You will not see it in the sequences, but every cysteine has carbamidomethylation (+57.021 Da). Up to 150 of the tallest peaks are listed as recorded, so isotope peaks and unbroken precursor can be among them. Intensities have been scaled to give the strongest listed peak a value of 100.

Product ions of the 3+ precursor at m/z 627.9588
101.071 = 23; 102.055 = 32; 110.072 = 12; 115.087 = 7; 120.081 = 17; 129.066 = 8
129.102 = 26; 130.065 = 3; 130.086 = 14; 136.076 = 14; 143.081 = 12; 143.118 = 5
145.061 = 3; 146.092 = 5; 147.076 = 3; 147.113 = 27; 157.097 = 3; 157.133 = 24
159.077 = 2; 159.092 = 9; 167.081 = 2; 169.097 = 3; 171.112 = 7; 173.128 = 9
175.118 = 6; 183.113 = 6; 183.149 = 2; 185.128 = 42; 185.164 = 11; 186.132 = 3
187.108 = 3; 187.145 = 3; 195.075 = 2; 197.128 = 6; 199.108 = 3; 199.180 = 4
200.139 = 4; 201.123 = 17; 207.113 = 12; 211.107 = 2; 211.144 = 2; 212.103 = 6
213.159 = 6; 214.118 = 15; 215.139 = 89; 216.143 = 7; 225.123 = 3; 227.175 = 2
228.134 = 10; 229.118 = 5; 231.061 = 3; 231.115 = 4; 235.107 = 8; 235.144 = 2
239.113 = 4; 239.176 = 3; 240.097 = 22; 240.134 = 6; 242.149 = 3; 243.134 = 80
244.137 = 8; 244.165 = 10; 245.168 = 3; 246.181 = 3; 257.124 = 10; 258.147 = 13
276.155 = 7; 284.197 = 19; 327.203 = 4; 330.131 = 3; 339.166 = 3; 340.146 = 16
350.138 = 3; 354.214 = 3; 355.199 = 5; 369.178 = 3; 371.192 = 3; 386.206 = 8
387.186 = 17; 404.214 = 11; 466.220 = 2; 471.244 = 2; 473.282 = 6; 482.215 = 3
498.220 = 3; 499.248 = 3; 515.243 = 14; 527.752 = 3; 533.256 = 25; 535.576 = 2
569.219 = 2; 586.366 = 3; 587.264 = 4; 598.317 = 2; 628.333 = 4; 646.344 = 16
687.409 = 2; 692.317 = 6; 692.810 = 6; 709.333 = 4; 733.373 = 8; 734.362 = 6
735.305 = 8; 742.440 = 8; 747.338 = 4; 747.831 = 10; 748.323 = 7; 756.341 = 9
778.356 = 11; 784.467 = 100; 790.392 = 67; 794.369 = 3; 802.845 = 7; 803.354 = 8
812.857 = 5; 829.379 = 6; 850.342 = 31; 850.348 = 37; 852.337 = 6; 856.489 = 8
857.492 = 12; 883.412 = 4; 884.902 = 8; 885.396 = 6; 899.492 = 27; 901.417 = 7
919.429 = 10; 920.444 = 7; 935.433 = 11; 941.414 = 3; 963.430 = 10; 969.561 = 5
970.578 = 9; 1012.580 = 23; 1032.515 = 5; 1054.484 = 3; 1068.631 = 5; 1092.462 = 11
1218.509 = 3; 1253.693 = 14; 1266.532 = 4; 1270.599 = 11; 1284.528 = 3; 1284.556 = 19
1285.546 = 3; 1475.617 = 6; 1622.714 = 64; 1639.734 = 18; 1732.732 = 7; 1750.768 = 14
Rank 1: LEQQVDDLEGSLEQEK and a sodium ion in place of a proton (+21.982 Da), position not fixed by the fragments
How sure: high, 90%
Alternatives: nothing close
Precursor neutral mass: 1880.855 Da
Fragment annotation: 215.139 a2; 243.134 b2; 790.392 y7; 1622.714 y14-NH3; 850.348 b7; 102.055 imm E; 147.113 y1; 129.102 y1-H2O; 533.256 y4; 101.071 imm Q; 1284.556 y11; 1639.734 y14; 387.186 y3-NH3; 201.123 SL internal; 646.344 y5; 130.086 y1-NH3; 515.243 y4-H2O; 1750.768 y15-H2O; 258.147 y2-H2O; 1092.462 b9; 404.214 y3; 228.134 QV internal; 747.831 y13-NH3++; 963.430 b8; 257.124 QQ internal; 919.429 y8; 173.128 SL-CO internal; 756.341 y13++; 244.137 b2 iso1; 733.373 y6; 386.206 y3-H2O; 884.902 y15++; 901.417 y8-H2O; 216.143 a2 iso1; 276.155 y2; 692.317 y12++; 885.396 y15++ iso1; 183.113 SL-H2O internal; 1032.515 y9; 229.118 DL internal; 1266.532 y11-H2O; 747.338 y13-H2O++; 200.139 QV-CO internal; 1218.509 b11-H2O; 482.215 b4-NH3; 371.192 b3; 145.061 GS internal; 225.123 b2-H2O; 499.248 b4; 598.317 b5

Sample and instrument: Species sampled: Danio rerio. Experimental condition: material: larval heads. Proteins were cut into peptides with trypsin. Spectra were acquired on Q Exactive. Peaks come from MaxQuant's processed lists, in which most multiply charged fragments are given as 1+.